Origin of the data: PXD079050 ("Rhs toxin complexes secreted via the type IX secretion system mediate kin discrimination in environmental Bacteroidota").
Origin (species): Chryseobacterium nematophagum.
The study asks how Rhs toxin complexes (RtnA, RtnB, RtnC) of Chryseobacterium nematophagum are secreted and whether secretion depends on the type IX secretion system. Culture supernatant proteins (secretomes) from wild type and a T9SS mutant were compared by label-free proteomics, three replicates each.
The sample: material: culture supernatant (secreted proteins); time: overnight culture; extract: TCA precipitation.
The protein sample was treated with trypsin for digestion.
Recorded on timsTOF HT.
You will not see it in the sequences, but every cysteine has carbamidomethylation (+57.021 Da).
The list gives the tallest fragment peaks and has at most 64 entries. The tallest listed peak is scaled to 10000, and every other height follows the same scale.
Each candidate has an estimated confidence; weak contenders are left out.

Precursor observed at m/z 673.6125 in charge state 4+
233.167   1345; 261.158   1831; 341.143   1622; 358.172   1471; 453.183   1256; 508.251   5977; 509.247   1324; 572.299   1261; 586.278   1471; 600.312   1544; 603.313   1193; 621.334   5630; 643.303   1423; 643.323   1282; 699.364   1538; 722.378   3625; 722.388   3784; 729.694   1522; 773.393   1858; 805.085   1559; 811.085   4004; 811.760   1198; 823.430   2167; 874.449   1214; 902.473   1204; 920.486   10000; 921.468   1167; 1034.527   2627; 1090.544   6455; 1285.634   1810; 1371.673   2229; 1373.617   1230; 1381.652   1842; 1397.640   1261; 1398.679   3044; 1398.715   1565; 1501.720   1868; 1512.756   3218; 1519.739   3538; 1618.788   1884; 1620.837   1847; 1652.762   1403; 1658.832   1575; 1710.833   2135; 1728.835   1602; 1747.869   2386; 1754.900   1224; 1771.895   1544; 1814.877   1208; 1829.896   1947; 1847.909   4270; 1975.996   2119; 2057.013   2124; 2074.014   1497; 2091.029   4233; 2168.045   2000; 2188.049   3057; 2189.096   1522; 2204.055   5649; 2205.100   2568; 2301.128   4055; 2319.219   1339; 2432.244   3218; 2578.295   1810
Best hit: LFILNDKTQVFSGHGNPTTIGFER
Estimated confidence: 90%
Error: +14.6 ppm
Explained intensity: 57%
Protein match: MBL fold metallo-hydrolase (D1632_16375, A0A3M7L7I0)
Position in protein: 182-205
Neutral mass: 2690.421 Da
Residues the ladder does not order: T8-Q9, F11-S12, G13-G15, G21-R24
Peak annotations: 920.49 -> y8; 508.25 -> y4; 621.33 -> y5; 1847.91 -> y17; 2091.03 -> y19; 2301.13 -> y21-NH3; 811.09 -> y22+++; 722.39 -> y6; 1519.74 -> y14; 2188.05 -> y20-NH3; 1034.53 -> y9; 2205.10 -> y20; 823.43 -> y7; 1976.00 -> y18; 1829.90 -> y17-H2O; 1618.79 -> y15; 1501.72 -> y14-H2O; 773.39 -> y21+++; 261.16 -> b2; 1285.63 -> y12; 2578.30 -> y23; 1728.84 -> y16-H2O; 1771.90 -> b16; 699.36 -> b6-NH3; 2074.01 -> y19-NH3; 358.17 -> internal NDK; 233.17 -> a2; 509.25 -> y9-NH3++; 643.32 -> y12++; 1754.90 -> b16-NH3; 902.47 -> y8-H2O; 603.31 -> y5-H2O